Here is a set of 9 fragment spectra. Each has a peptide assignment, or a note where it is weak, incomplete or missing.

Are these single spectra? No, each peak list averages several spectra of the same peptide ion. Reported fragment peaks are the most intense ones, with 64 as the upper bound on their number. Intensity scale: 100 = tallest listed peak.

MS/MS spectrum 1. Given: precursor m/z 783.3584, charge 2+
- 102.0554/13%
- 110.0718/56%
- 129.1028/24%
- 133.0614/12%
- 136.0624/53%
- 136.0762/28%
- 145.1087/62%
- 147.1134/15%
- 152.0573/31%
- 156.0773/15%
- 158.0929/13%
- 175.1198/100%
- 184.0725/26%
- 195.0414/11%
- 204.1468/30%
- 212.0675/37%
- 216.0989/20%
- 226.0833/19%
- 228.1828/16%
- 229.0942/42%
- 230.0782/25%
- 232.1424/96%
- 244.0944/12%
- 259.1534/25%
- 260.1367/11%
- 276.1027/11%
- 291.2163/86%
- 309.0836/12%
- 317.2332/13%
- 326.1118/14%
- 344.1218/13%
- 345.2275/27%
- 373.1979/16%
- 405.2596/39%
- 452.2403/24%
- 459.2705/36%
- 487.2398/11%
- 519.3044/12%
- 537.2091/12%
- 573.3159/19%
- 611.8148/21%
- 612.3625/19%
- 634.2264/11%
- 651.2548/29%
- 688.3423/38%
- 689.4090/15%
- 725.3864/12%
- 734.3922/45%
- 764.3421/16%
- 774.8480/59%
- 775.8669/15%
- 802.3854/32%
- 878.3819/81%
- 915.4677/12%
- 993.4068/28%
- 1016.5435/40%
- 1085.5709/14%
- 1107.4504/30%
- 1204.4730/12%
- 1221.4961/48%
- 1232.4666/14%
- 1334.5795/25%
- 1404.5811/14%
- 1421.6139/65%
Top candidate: [iTRAQ4plex]-SINNDNINC[Carbamidomethyl]SDR
Confidence: high, 99%
Intensity explained: 50%
Fragment ions: y1 at 175.1198, y4 at 537.2091, y5 at 651.2548, y6 at 764.3421, y7 at 878.3819, y8 at 993.4068, y9 at 1107.4504, y10 at 1221.4961, y11 at 1334.5795, b1 at 232.1424, b2 at 345.2275, b3 at 459.2705, b4 at 573.3159, b5 at 688.3423, b6 at 802.3854, b7 at 915.4677, y1-NH3 at 158.0929, y5-NH3 at 634.2264, y10-NH3 at 1204.4730, a1 at 204.1468, a2 at 317.2332, p-NH3 2+ at 774.8480, int(NN) at 229.0942, int(ND) at 230.0782, int(NND) at 344.1218, tag ion at 145.1087

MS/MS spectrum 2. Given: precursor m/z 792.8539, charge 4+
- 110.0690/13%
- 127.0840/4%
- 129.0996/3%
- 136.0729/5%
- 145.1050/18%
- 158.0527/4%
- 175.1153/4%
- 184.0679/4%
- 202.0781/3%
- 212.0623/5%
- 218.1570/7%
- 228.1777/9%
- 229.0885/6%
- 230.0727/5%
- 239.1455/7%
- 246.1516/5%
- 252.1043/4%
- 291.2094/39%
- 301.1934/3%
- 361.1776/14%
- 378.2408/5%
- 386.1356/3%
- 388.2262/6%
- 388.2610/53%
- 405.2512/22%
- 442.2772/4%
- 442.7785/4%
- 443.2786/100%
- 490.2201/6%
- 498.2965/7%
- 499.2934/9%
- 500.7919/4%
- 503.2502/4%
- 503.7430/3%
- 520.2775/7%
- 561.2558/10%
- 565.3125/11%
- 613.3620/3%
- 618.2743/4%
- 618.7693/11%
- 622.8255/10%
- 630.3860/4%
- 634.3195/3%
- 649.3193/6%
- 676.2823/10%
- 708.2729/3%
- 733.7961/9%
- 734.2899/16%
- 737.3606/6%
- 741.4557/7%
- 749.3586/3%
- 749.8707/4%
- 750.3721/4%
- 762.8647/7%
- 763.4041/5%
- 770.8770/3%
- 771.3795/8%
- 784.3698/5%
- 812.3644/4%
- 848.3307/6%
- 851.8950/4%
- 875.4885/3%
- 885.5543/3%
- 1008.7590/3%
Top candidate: [iTRAQ4plex]-TDEEDK[iTRAQ4plex]DDDDNDNDDEDVRIEPK[iTRAQ4plex]
Confidence: high, 99%
Intensity explained: 69%
Fragment ions: y1 at 291.2094, y2 at 388.2610, y4 at 630.3860, y6 at 885.5543, y6 2+ at 443.2786, y7 2+ at 500.7919, y8 2+ at 565.3125, y9 2+ at 622.8255, y11 2+ at 737.3606, y13 2+ at 851.8950, y18 3+ at 812.3644, b1 at 246.1516, b2 at 361.1776, b3 at 490.2201, b5 at 734.2899, b6 2+ at 503.7430, b7 2+ at 561.2558, b8 2+ at 618.7693, b9 2+ at 676.2823, b10 2+ at 733.7961, b12 2+ at 848.3307, y3-H2O at 499.2934, y4-NH3 at 613.3620, a1 at 218.1570, int(DN-CO) at 202.0781, int(DN) at 230.0727, int(DK[iTRAQ4plex]) at 388.2262, int(VRIE) at 498.2965, int(DK[iTRAQ4plex]D) at 503.2502, int(DK[iTRAQ4plex]DD) at 618.2743, tag ion at 145.1050

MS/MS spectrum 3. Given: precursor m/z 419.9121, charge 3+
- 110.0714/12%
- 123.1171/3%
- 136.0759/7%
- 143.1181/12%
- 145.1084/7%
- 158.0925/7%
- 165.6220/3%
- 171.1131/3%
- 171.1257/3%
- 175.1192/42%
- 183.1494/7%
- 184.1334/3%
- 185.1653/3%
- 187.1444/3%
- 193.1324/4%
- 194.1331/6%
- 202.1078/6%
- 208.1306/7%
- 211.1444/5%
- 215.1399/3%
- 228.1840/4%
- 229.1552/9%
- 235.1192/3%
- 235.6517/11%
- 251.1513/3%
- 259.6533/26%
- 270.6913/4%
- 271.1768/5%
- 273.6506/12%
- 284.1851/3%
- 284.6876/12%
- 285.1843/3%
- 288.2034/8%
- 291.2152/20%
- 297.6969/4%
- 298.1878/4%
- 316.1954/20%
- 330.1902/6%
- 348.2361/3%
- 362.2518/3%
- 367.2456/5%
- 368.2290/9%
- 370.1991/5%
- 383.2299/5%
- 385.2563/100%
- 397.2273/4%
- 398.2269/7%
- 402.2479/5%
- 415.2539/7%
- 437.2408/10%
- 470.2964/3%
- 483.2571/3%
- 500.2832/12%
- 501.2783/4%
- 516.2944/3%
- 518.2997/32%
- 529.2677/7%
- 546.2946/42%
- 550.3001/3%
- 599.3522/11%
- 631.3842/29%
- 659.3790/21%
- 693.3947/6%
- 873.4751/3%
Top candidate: [iTRAQ4plex]-RGGMIVDPLR
Confidence: high, 99%
Intensity explained: 64%
Fragment ions: y1 at 175.1192, y2 at 288.2034, y3 at 385.2563, y3 2+ at 193.1324, y4 at 500.2832, y5 at 599.3522, b3 at 415.2539, b3 2+ at 208.1306, b4 at 546.2946, b4 2+ at 273.6506, b5 at 659.3790, b5 2+ at 330.1902, b7 at 873.4751, b7 2+ at 437.2408, y1-NH3 at 158.0925, y2-NH3 at 271.1768, y3-H2O at 367.2456, y3-NH3 at 368.2290, y4-NH3 at 483.2571, b3-NH3 at 398.2269, b4-NH3 at 529.2677, a4 at 518.2997, a5 at 631.3842, int(PL-CO) at 183.1494, int(PL) at 211.1444, tag ion at 145.1084, y4 isotope at 501.2783

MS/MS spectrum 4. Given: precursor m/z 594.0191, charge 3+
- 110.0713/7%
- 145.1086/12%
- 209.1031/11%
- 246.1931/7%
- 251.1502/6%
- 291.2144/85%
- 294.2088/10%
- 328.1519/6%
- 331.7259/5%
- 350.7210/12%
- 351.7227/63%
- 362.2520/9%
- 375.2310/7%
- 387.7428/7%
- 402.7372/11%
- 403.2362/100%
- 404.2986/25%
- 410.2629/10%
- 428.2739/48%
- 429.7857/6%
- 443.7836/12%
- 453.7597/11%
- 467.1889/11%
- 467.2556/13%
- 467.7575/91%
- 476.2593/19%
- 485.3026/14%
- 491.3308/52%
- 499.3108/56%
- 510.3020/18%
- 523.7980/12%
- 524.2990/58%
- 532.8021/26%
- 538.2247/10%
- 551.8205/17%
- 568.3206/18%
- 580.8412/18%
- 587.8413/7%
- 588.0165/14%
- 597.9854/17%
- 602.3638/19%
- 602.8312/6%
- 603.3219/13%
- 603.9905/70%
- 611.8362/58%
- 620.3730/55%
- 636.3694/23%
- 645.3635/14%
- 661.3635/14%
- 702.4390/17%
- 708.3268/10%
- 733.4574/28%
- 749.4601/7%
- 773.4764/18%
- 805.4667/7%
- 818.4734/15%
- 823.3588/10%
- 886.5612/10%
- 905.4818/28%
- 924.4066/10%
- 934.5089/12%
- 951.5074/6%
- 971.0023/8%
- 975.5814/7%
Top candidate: [iTRAQ4plex]-SSK[iTRAQ4plex]VDEIIESLK[iTRAQ4plex]
Confidence: high, 99%
Intensity explained: 43%
Fragment ions: y1 at 291.2144, y2 at 404.2986, y3 at 491.3308, y4 at 620.3730, y5 at 733.4574, y7 at 975.5814, b5 at 805.4667, b5 2+ at 403.2362, b6 at 934.5089, b6 2+ at 467.7575, b7 2+ at 524.2990, b8 2+ at 580.8412, b9 2+ at 645.3635, y4-H2O at 602.3638, p-H2O 3+ at 588.0165, tag ion at 145.1086

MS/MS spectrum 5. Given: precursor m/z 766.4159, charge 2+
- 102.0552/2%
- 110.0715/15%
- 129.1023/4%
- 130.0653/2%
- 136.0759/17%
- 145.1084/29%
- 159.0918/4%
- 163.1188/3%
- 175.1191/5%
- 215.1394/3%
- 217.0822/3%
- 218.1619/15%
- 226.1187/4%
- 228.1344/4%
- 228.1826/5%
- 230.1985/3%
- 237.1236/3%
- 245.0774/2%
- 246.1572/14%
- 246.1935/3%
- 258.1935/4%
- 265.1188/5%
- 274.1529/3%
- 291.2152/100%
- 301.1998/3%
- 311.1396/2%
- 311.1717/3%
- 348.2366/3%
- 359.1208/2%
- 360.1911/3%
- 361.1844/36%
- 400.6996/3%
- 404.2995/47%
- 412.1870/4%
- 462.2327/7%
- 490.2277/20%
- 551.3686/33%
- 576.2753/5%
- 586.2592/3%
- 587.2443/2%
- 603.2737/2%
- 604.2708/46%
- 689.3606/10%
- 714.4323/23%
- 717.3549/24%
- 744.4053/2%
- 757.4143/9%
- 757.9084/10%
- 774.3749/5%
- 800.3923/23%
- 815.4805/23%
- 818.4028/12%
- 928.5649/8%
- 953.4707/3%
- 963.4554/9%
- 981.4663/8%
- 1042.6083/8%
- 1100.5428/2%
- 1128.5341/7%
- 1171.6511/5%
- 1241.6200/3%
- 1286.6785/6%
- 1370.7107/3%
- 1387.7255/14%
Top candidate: [iTRAQ4plex]-TDENLTYFIK[iTRAQ4plex]
Confidence: high, 99%
Intensity explained: 86%
Fragment ions: y1 at 291.2152, y2 at 404.2995, y3 at 551.3686, y4 at 714.4323, y5 at 815.4805, y6 at 928.5649, y7 at 1042.6083, y8 at 1171.6511, y9 at 1286.6785, b1 at 246.1572, b2 at 361.1844, b3 at 490.2277, b4 at 604.2708, b5 at 717.3549, b6 at 818.4028, b7 at 981.4663, b8 at 1128.5341, b9 at 1241.6200, b4-H2O at 586.2592, b4-NH3 at 587.2443, b6-H2O at 800.3923, b7-H2O at 963.4554, a1 at 218.1619, a3 at 462.2327, a4 at 576.2753, a5 at 689.3606, a7 at 953.4707, a8 at 1100.5428, p-H2O 2+ at 757.4143, p-NH3 2+ at 757.9084, int(LT) at 215.1394, int(DE-CO) at 217.0822, int(NL) at 228.1344, int(TY-CO) at 237.1236, int(DE) at 245.0774, int(TY) at 265.1188, int(YF) at 311.1396, int(DEN) at 359.1208, int(TYF) at 412.1870, Imm-E at 102.0552, Imm-Y at 136.0759, tag ion at 145.1084

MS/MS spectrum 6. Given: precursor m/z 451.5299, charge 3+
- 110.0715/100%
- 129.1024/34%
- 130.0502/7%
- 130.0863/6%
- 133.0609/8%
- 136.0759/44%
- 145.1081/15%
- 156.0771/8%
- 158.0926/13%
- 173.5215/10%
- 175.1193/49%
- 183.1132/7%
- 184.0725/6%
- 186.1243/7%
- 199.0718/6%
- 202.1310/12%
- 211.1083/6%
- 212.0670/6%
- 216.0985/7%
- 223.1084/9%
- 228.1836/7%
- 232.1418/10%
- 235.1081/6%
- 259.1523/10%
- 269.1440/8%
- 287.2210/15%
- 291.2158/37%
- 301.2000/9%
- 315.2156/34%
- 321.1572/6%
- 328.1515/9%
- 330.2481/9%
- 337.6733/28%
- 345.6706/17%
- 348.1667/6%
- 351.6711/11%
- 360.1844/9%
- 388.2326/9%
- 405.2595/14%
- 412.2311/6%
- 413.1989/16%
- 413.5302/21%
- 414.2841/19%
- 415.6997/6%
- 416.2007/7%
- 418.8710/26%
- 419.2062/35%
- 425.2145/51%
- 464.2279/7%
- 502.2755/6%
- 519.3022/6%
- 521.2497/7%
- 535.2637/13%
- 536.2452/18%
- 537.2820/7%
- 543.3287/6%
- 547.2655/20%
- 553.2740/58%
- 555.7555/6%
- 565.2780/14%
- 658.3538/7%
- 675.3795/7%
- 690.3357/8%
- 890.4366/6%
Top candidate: [iTRAQ4plex]-SYS[Phospho]THQSYR
Confidence: medium, 75%
Not ruled out: [iTRAQ4plex]-SYST[Phospho]HQSYR [very low, 15%]; [iTRAQ4plex]-S[Phospho]YSTHQSYR [very low, 10%]
Fragment ions under the best match: y1 at 175.1193, y3 at 425.2145, y4 at 553.2740, y5 at 690.3357, y5 2+ at 345.6706, b1 at 232.1418, y1-NH3 at 158.0926, y2-NH3 at 321.1572, y4-H2O at 535.2637, y4-NH3 at 536.2452, b3-H3PO4 at 464.2279, b4-H3PO4 at 565.2780, b5-H3PO4 2+ at 351.6711, b6-H3PO4 2+ at 415.6997, p-H3PO4 3+ at 418.8710, int(QS) at 216.0985, Imm-H at 110.0715, Imm-Y at 136.0759, tag ion at 145.1081, p-H3PO4 3+ isotope at 419.2062

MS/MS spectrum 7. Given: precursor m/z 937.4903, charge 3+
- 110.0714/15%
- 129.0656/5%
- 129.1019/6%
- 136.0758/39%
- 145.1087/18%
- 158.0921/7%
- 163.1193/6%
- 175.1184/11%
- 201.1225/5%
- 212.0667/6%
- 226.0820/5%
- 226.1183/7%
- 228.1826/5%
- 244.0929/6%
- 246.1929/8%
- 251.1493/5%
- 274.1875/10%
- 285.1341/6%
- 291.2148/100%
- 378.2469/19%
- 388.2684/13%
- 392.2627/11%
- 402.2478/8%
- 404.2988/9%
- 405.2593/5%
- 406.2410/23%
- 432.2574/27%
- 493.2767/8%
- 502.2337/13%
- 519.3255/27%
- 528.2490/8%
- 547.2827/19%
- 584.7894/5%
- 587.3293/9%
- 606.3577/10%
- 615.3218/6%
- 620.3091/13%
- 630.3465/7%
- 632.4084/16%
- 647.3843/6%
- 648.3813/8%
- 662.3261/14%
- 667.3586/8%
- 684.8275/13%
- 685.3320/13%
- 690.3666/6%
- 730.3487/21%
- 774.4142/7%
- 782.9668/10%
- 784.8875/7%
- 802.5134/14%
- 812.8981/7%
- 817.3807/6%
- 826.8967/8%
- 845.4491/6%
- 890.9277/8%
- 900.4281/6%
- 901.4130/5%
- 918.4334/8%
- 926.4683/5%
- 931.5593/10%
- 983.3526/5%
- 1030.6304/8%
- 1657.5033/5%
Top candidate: [iTRAQ4plex]-NENLDSTHLAEFHQVEGLIIDK[iTRAQ4plex]
Confidence: high, 99%
Intensity explained: 56%
Fragment ions: y1 at 291.2148, y2 at 406.2410, y3 at 519.3255, y4 at 632.4084, y6 at 802.5134, y7 at 931.5593, y8 at 1030.6304, y10 2+ at 648.3813, b3 at 502.2337, b4 at 615.3218, b5 at 730.3487, b6 at 817.3807, b7 at 918.4334, b8 2+ at 528.2490, b9 2+ at 584.7894, b10 2+ at 620.3091, b11 2+ at 684.8275, b13 2+ at 826.8967, b14 2+ at 890.9277, y1-NH3 at 274.1875, b7-H2O at 900.4281, b7-NH3 at 901.4130, a4 at 587.3293, int(EN-H2O) at 226.0820, int(EN) at 244.0929, int(HL) at 251.1493, int(FH) at 285.1341, Imm-H at 110.0714, tag ion at 145.1087, b11 2+ isotope at 685.3320

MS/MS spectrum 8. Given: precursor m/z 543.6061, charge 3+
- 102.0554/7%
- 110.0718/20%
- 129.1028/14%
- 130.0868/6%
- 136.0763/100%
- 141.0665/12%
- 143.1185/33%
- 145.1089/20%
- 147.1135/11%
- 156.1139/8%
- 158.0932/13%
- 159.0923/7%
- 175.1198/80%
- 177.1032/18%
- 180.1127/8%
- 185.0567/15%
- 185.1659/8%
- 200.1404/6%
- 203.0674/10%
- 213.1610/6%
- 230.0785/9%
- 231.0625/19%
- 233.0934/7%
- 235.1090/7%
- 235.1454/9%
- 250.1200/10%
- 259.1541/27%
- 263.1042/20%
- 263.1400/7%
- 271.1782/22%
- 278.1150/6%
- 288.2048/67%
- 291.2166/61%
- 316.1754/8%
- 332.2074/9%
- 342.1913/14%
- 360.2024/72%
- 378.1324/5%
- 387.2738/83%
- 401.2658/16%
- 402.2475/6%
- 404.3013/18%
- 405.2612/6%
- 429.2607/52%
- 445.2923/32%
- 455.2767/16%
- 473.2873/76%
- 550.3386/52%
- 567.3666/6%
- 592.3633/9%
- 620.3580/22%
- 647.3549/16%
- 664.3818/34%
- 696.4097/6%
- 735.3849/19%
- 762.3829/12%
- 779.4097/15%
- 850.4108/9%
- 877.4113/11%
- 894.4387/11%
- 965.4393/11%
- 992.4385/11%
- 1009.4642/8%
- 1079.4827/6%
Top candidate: [iTRAQ4plex]-NTLFDDDNYVLR
Confidence: high, 99%
Intensity explained: 74%
Fragment ions: y1 at 175.1198, y2 at 288.2048, y3 at 387.2738, y4 at 550.3386, y5 at 664.3818, y6 at 779.4097, y7 at 894.4387, y8 at 1009.4642, b1 at 259.1541, b2 at 360.2024, b3 at 473.2873, b4 at 620.3580, b5 at 735.3849, b6 at 850.4108, b7 at 965.4393, b8 at 1079.4827, y1-NH3 at 158.0932, y2-NH3 at 271.1782, y5-NH3 at 647.3549, y6-NH3 at 762.3829, y7-NH3 at 877.4113, y8-NH3 at 992.4385, b2-H2O at 342.1913, b3-H2O at 455.2767, a2 at 332.2074, a3 at 445.2923, a4 at 592.3633, int(VL-CO) at 185.1659, int(DD-CO) at 203.0674, int(VL) at 213.1610, int(DN) at 230.0785, int(DD) at 231.0625, int(FD-CO) at 235.1090, int(YV-CO) at 235.1454, int(NY-CO) at 250.1200, int(FD) at 263.1042, int(YV) at 263.1400, int(NY) at 278.1150, int(FDD) at 378.1324, Imm-Y at 136.0763, tag ion at 145.1089

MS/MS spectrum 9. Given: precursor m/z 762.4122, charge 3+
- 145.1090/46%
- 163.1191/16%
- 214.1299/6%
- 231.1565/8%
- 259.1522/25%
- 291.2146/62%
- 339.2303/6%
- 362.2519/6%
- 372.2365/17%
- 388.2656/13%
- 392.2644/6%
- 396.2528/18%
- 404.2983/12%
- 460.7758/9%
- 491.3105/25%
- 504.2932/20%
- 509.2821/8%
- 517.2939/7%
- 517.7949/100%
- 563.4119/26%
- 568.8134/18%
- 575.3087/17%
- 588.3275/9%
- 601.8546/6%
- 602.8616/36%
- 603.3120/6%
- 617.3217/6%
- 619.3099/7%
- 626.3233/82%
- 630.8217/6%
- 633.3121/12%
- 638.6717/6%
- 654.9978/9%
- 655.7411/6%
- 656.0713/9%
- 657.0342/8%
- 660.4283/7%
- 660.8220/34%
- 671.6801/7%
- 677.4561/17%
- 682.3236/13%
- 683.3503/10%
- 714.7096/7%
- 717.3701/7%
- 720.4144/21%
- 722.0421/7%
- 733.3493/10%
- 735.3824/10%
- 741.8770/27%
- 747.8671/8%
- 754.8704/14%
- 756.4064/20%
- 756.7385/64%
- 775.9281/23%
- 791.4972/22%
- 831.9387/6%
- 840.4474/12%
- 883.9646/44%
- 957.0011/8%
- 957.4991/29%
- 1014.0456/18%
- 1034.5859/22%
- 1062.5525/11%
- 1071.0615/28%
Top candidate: [iTRAQ4plex]-NLFSEK[iTRAQ4plex]EDNENNK[iTRAQ4plex]K[iTRAQ4plex]
Confidence: high, 99%
Intensity explained: 70%
Species: Plasmodium falciparum
Fragment ions: y1 at 291.2146, y2 at 563.4119, y3 at 677.4561, y3 2+ at 339.2303, y4 at 791.4972, y4 2+ at 396.2528, y5 2+ at 460.7758, y6 at 1034.5859, y6 2+ at 517.7949, y7 2+ at 575.3087, y9 2+ at 775.9281, y10 2+ at 840.4474, y11 2+ at 883.9646, y12 2+ at 957.4991, y12 3+ at 638.6717, y13 2+ at 1014.0456, b1 at 259.1522, b2 at 372.2365, b5 at 735.3824, b6 2+ at 504.2932, b7 2+ at 568.8134, b8 2+ at 626.3233, b9 2+ at 683.3503, b10 2+ at 747.8671, y3-NH3 at 660.4283, y6-NH3 2+ at 509.2821, y8-H2O 2+ at 630.8217, y10-NH3 2+ at 831.9387, b4-H2O at 588.3275, b5-H2O at 717.3701, b8-H2O 2+ at 617.3217, a1 at 231.1565, a3 at 491.3105, p-H2O 3+ at 756.4064, p-NH3 3+ at 756.7385, tag ion at 145.1090

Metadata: The biological material was derived from Plasmodium falciparum. Fragmentation | HCD.